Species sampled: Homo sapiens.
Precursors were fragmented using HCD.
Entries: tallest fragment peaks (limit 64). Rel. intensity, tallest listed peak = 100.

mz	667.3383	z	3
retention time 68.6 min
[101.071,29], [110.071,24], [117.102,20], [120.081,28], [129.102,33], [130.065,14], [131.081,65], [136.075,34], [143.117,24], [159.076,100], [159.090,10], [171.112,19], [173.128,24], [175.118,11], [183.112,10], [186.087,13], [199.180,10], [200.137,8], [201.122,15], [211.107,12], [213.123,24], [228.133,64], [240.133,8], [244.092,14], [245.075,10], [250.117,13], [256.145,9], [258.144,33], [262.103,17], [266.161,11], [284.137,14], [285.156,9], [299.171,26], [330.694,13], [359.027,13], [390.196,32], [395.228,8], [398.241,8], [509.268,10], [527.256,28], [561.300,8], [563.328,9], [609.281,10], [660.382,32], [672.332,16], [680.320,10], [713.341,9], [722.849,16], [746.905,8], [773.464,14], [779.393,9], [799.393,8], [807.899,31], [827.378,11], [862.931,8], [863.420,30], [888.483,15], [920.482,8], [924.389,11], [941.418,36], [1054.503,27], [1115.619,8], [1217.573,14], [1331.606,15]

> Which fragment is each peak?
y2 +QD 262.10 | y3 +K 390.20 | y4 +H 527.26 | y5 +W 713.34 | y6 +N 827.38 | y7 +N 941.42 | y8 +I 1054.50 | y9 +Y 1217.57 | y9++ 609.28 | y10 +N 1331.61 | y11++ +L 722.85 | y12++ +L 779.39 | y13++ +G 807.90 | b2 +SA 159.08 | b3 +V 258.14 | y2-H2O 244.09 | y2-NH3 245.08 | y7-NH3 924.39 | y13-NH3++ 799.39 | y14-H2O++ 862.93 | y14-NH3++ 863.42 | b3-H2O 240.13 | a2 131.08 | internal AV-CO 143.12 | internal AV 171.11 | internal QG 186.09 | internal VQ-CO 200.14 | internal VQ 228.13 | internal HK 266.16 | internal VQG 285.16 | internal AVQ 299.17 | internal VQGL 398.24 | Imm-Q 101.07 | Imm-H 110.07 | Imm-Y 136.08 | Imm-W 159.09

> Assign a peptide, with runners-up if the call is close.
1. SAVQGLLNYINNWHKQD | confident

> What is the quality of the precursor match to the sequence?
Error in ppm: +0.9 (calculated m/z 667.3377).